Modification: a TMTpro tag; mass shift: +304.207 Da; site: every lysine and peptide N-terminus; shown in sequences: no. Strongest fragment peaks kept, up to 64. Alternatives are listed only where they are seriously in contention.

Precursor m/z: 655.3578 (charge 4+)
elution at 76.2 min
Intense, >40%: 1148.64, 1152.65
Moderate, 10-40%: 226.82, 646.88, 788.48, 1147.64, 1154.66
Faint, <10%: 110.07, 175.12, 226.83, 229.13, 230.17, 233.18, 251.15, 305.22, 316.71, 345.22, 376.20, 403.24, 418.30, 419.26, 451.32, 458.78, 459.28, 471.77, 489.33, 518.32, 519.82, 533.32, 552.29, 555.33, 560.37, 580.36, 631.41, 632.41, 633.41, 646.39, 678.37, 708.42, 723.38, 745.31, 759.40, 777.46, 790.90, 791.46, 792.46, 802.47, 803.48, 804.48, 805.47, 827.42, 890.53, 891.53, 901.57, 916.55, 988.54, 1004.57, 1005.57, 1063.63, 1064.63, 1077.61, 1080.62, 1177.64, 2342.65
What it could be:
1) LAALDLHAYWM(+15.99)AHPQEK (0.90)
Modified residues: oxidation on M11
Precursor error: +1.9 ppm
Backbone bonds with an ion: 12 of 16
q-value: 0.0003
Order taken from the database: L4-D5, Y9-A12
Peak annotations:
451.32  y1
580.36  y2
708.42  y3
805.47  y4
403.24  y4++
471.77  y5++
790.90  y10++
418.30  b1
489.33  b2
560.37  b3
788.48  b5
901.57  b6
519.82  b7++
555.33  b8++
110.07  immonium H
305.22  intact tag

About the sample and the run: Proteins were digested with trypsin. Data acquired on Orbitrap Fusion Lumos.